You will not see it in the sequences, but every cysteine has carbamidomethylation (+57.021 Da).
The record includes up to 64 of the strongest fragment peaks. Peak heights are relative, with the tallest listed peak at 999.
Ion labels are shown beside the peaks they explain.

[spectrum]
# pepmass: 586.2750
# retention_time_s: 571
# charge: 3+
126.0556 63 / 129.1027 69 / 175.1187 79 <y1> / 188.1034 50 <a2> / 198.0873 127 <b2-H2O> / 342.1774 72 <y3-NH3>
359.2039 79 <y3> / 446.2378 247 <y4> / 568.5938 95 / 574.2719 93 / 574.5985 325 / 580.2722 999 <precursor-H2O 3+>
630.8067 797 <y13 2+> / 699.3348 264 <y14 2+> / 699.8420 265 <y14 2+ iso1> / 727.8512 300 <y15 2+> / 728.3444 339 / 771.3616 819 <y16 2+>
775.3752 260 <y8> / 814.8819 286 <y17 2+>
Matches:
- QSSGHGRQGSGSGQSPSR: 0.99
Precursor error: +2.0 ppm | Share of listed intensity explained: 83% | Bond coverage: 9 of 17 | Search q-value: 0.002 | Protein match: Hornerin (HRNR, Q86YZ3) | Observed mass: 1755.803 Da

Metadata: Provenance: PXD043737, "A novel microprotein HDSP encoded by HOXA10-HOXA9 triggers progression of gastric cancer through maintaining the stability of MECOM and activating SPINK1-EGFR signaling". The sample under study is from Homo sapiens. Proteolysis: trypsin. Instrument = Q Exactive HF; fragmentation = HCD.